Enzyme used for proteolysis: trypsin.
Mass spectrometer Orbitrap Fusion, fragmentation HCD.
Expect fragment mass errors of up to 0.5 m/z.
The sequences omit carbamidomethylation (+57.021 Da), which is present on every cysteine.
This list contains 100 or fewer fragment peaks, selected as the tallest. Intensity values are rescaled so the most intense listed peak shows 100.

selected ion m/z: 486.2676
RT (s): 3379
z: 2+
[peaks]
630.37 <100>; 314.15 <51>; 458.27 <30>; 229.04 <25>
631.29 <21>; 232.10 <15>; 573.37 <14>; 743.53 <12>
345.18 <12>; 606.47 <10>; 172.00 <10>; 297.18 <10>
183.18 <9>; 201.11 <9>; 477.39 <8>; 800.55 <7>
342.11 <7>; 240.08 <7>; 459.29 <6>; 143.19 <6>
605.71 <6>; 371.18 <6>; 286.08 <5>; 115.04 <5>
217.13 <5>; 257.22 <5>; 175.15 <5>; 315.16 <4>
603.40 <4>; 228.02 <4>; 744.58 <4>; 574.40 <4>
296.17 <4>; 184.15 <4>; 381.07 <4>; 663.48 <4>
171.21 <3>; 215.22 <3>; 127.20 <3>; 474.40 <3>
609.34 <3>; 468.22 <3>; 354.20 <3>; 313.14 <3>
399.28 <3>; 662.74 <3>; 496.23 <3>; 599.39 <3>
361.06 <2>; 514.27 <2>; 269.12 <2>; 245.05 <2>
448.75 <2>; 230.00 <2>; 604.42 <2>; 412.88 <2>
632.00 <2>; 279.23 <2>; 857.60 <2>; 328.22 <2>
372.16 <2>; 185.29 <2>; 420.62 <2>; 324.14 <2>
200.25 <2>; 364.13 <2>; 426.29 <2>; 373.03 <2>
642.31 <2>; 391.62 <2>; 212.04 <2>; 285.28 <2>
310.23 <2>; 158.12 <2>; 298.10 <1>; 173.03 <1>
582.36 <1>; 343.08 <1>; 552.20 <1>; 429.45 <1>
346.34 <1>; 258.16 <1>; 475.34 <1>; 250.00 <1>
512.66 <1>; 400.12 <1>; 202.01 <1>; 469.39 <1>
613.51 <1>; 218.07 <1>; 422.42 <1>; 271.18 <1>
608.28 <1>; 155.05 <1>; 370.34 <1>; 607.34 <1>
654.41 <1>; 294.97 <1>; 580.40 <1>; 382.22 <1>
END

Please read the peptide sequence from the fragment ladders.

Precursor m/z 486.2676 at 2+ works out to 970.521 Da neutral mass.

Reading from the C-terminal end, the y series starts at water plus a proton (19.018):
y1 175.15: +156.13 = R
y2 232.10: +56.95 = G
y3 345.18: +113.08 = L/I
y4 458.27: +113.09 = L/I
y5 573.37: +115.10 = D
y6 630.37: +57.00 = G
y7 743.53: +113.16 = L/I
Subtracting the last y ion from MH+: 228.00 = a gap (could be D + L/I, or E + V, or M + P, or N + N, in either order)

Reading from the N-terminal end, the b series starts at a proton (1.007):
b? 115.04: +114.03 = a gap consistent with N, or G + G
b? 172.00: +56.96 = G
b? 229.04: +57.04 = G
b? 342.11: +113.07 = L/I
b? 399.28: +57.17 = G
b? 514.27: +114.99 = D

These steps get as far as {114.03}GGLGDLLGR, leaving the gaps open. Leu and Ile weigh the same, so both are written L.

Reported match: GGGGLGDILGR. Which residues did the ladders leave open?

Gap 114.03 -> GG (114.043)
Calculated mass 970.520 Da; observed 970.521 Da.

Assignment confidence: 99%
Assigned peaks: b2 (115.04), b3 (172.00), y1 (175.15), a4 (201.11), b4 (229.04), y2 (232.10), a5 (314.15), b5 (342.11), y3 (345.18), a6 (371.18), b6-H2O (381.07), b6-H2O+i (382.22), b6 (399.28), y4 (458.27), y4+i (459.29), precursor-H2O^2 (477.39), b7-H2O (496.23), b7 (514.27), y5 (573.37), y5+i (574.40), b8-H2O (609.34), y6 (630.37), y6+i (631.29), y7 (743.53), y7+i (744.58)